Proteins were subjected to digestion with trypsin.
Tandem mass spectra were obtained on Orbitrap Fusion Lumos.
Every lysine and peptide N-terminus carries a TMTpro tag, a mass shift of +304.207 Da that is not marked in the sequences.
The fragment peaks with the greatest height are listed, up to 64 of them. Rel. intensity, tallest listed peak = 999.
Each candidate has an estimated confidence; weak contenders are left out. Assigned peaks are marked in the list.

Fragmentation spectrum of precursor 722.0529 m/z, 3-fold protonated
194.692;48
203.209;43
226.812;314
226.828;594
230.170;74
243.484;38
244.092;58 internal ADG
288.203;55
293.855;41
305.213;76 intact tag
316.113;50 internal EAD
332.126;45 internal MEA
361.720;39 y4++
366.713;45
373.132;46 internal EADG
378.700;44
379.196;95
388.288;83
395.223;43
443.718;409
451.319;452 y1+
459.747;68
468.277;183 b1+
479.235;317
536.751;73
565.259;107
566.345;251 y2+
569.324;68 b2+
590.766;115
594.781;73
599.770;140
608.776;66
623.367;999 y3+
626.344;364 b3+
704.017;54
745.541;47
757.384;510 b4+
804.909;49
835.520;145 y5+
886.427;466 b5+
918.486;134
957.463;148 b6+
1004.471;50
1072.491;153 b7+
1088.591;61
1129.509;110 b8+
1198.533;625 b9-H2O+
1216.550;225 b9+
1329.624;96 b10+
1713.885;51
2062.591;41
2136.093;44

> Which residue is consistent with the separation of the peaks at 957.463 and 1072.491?
That is a gap of 115.028, so it matches aspartate (D) (residue mass 115.027).

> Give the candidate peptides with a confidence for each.
YTGMEADGSLLVGDK
P(correct): 99%

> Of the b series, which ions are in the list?
b1, b2, b3, b4, b5, b6, b7, b8, b9 and b10.